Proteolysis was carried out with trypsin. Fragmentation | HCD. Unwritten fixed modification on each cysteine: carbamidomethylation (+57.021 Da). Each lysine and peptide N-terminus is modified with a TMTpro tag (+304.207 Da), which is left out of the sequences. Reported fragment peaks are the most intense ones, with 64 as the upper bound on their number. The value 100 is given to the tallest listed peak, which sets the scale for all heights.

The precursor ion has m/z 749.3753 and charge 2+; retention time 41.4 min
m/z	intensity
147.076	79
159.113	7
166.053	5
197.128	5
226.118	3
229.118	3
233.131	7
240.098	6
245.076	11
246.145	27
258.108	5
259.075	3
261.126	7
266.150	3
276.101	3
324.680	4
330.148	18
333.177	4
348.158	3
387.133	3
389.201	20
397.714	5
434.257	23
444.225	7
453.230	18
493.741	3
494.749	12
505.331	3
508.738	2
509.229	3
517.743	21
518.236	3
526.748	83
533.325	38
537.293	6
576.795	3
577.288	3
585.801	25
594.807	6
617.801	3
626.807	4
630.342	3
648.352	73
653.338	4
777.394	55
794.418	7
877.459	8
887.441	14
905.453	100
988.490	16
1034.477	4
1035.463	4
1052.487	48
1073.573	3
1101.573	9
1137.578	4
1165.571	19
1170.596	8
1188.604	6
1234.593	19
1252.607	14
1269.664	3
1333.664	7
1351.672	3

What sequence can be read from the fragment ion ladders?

Neutral mass 1496.736 Da (precursor m/z 749.3753, 2+).

Series: y; read from: C-terminus; start: water plus a proton (19.018):
y1 147.076: +128.058 = Q
y2 246.145: +99.069 = V
y3 333.177: +87.032 = S
Between the last y ion and the whole peptide (MH+): 1164.57 = a gap (residues unknown)

For the b series, read from the N-terminus and start from a proton (1.007):
b1 434.257: +433.250 = E with the terminal +304.21
b2 533.325: +99.068 = V
b3 648.352: +115.027 = D
b4 777.394: +129.042 = E
b5 905.453: +128.059 = Q
b6 1052.487: +147.034 = M(+15.99)
b7 1165.571: +113.084 = L/I
b8 1252.607: +87.036 = S
b9 1351.672: +99.065 = V
What is left from the last b ion to MH+ less water: 128.06 = Q

Assigned peptide EVDEQM[Oxidation]LSVQ, theoretical mass 1496.735 Da. Caveat: nothing in these steps tells L from I.

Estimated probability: 99%
Ions assigned:
m/z 147.076: y1
m/z 229.118: y2-NH3
m/z 233.131: int. M[Oxidation]L-CO
m/z 240.098: int. EQ-H2O
m/z 245.076: int. DE
m/z 246.145: y2
m/z 258.108: int. EQ
m/z 261.126: int. M[Oxidation]L
m/z 276.101: int. QM[Oxidation]
m/z 330.148: int. M[Oxidation]LS-H2O
m/z 333.177: y3
m/z 348.158: int. M[Oxidation]LS
m/z 434.257: b1
m/z 505.331: a2
m/z 533.325: b2
m/z 630.342: b3-H2O
m/z 648.352: b3
m/z 777.394: b4
m/z 877.459: a5
m/z 887.441: b5-H2O
m/z 905.453: b5
m/z 988.490: b6-CH4SO
m/z 1034.477: b6-H2O
m/z 1035.463: b6-NH3
m/z 1052.487: b6
m/z 1101.573: b7-CH4SO
m/z 1137.578: a7
m/z 1165.571: b7
m/z 1188.604: b8-CH4SO
m/z 1234.593: b8-H2O
m/z 1252.607: b8
m/z 1333.664: b9-H2O
m/z 1351.672: b9